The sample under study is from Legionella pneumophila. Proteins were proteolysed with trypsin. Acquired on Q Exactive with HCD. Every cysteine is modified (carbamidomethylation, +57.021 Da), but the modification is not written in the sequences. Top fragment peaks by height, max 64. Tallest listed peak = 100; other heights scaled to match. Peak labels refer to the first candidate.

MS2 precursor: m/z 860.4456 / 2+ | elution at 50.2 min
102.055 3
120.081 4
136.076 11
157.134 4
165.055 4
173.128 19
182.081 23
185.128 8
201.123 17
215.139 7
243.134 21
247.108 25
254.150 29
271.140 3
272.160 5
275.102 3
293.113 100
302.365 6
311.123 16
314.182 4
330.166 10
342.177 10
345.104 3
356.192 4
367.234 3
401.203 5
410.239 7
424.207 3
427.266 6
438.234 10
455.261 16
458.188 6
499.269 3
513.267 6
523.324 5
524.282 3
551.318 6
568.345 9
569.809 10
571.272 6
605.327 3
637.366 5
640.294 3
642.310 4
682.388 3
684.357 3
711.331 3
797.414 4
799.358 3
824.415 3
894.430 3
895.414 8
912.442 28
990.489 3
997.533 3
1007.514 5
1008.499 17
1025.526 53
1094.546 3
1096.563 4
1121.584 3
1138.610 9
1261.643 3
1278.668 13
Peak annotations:
102.06: E immonium
136.08: Y immonium
157.13: a(2)
173.13: int. SI-CO
182.08: y(1)
185.13: b(2)
201.12: int. SI
215.14: int. IE-CO
243.13: int. IE
254.15: int. LAS-H2O
271.14: int. GNV
272.16: int. LAS
293.11: y(2)-H2O
311.12: y(2)
330.17: int. SIE
342.18: int. AGNV
345.10: int. NDD
356.19: b(4)
401.20: int. ASIE
424.21: y(3)
427.27: a(5)
438.23: b(5)-NH3
455.26: b(5)
458.19: int. INDD
551.32: b(6)-NH3
568.35: b(6)
682.39: b(7)
797.41: b(8)
894.43: b(9)-H2O
895.41: b(9)-NH3
912.44: b(9)
997.53: a(10)
1007.51: b(10)-H2O
1008.50: b(10)-NH3
1025.53: b(10)
1121.58: b(11)-NH3
1138.61: b(11)
1278.67: b(13)-H2O
Proposed peptides:
  IAGNVINDDILASIEY: 0.99
Mods: none
Calculated mass: 1718.8727 Da
Precursor mass error: +2.3 ppm
Bonds covered: 12 of 15
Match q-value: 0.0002
Neutral mass: 1718.877 Da
Order taken from the database: I1-A2, G3-N4, A12-S13